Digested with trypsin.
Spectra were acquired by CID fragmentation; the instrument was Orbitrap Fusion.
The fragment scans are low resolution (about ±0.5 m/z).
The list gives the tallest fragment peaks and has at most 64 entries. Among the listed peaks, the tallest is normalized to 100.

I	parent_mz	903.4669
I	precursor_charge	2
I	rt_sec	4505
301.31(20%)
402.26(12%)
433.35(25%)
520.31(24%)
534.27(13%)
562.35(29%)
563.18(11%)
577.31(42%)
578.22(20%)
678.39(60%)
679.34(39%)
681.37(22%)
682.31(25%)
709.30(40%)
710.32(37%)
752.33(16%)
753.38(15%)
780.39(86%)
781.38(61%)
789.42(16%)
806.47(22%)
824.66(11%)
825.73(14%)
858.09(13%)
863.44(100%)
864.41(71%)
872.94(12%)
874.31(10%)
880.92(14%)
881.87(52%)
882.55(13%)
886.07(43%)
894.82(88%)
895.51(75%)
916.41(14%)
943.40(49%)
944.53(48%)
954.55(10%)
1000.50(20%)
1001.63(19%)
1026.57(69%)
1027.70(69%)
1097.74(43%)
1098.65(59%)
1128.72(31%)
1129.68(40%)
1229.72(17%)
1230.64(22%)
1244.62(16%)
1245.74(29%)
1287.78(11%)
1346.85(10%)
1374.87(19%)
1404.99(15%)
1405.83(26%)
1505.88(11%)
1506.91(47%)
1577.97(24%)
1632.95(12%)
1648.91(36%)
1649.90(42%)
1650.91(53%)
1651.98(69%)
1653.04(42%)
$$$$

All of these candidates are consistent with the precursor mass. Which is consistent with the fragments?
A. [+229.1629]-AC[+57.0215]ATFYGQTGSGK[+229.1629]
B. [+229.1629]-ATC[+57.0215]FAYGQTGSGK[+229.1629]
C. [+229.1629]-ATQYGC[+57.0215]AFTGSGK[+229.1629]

B, peptide [+229.1629]-ATC[+57.0215]FAYGQTGSGK[+229.1629]. b and y ions with a match: 15 for A, 21 for B and 12 for C.

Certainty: 0.99
Peak identities: b1 = 301.31, b2 = 402.26, y2 = 433.35, y3 = 520.31, a3 = 534.27, b3 = 562.35, b3 M+1 = 563.18, y4 = 577.31, y4 M+1 = 578.22, y5 = 678.39, a4 = 681.37, b4 = 709.30, a5 = 752.33, b5 = 780.39, y6-NH3 = 789.42, y6 = 806.47, y7 = 863.44, y7 M+1 = 864.41, precursor-H2O²⁺ = 894.82, b6 = 943.40, b7 = 1000.50, y8 = 1026.57, y9 = 1097.74, y10 = 1244.62, y12 = 1505.88